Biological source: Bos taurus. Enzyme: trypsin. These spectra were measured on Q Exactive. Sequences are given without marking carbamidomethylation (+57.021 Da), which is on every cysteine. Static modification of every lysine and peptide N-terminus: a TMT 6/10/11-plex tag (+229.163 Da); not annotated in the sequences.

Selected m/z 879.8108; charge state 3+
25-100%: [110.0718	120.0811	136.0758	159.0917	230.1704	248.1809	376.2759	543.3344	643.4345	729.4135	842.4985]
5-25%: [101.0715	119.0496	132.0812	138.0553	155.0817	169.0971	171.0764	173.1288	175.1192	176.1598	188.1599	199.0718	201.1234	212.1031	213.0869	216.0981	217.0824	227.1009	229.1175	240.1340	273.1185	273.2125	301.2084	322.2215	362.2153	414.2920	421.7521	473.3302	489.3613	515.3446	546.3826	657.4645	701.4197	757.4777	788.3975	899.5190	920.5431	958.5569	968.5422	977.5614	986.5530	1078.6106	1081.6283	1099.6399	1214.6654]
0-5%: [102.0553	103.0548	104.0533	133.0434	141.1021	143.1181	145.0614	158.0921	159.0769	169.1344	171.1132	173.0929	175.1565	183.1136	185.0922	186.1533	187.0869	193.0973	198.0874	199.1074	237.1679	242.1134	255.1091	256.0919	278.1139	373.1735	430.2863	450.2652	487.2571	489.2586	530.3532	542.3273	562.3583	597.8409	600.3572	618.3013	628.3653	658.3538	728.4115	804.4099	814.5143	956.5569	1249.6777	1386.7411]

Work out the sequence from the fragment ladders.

Precursor neutral mass is 2636.411 Da (m/z 879.8108, charge state 3+).

Stepping through the y ions from the C-terminus, beginning from water plus a proton (19.018):
y1 376.2759: +357.2581 = K(+229.16)
y2 489.3613: +113.0854 = L/I
y3 546.3826: +57.0213 = G
y4 643.4345: +97.0519 = P
y5 757.4777: +114.0432 = N
y6 920.5431: +163.0654 = Y
y7 977.5614: +57.0183 = G
y8 1078.6106: +101.0492 = T
y10 1249.6777: +171.0671 = a gap that fits G + N (order open)
End of the y ladder to MH+: 1387.74 = a stretch of undetermined residues

The b ions, taken from the N-terminus, build up from a proton (1.007):
b1 301.2084: +300.2011 = A with the terminal +229.16
b2 414.2920: +113.0836 = L/I
b3 543.3344: +129.0424 = E
b4 729.4135: +186.0791 = W
b5 842.4985: +113.0850 = L/I
b6 899.5190: +57.0205 = G
b7 986.5530: +87.0340 = S
b8 1099.6399: +113.0869 = L/I
b9 1214.6654: +115.0255 = D

From b 1214.6654, y 1249.6777 and the neutral mass: 174.08 = tentatively S + S

That gives ALEWLGSLD<174.08><171.0671>TGYNPGLK; these steps do not settle the rest. Read L as L or I.

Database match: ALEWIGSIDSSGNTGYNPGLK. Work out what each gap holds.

174.08 = SS (calculated 174.064)
171.0671 = GN (calculated 171.064)
Its calculated mass is 2636.385 Da, and the precursor gives 2636.411.

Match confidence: 0.90
Assigned peaks:
immonium E 102.0553
immonium Y 136.0758
IG-28 internal 143.1181
GS internal 145.0614
PG internal 155.0817
TG internal 159.0769
immonium W 159.0917
IG internal 171.1132
SI-28 internal 173.1288
SI-18 internal 183.1136
NT-18 internal 198.0874
SI internal 201.1234
NP internal 212.1031
NT internal 216.0981
ID internal 229.1175
whole tag 230.1704
GNT-18 internal 255.1091
GNT internal 273.1185
a1 273.2125
YN internal 278.1139
b1 301.2084
y4^2 322.2215
GSID internal 373.1735
y1 376.2759
b2 414.2920
y2 489.3613
a3 515.3446
b3 543.3344
y3 546.3826
y4 643.4345
a4 701.4197
b4 729.4135
y5 757.4777
b5 842.4985
b6 899.5190
y6 920.5431
a7 958.5569
b7-18 968.5422
y7 977.5614
b7 986.5530
y8 1078.6106
b8-18 1081.6283
b8 1099.6399
b9 1214.6654
y10 1249.6777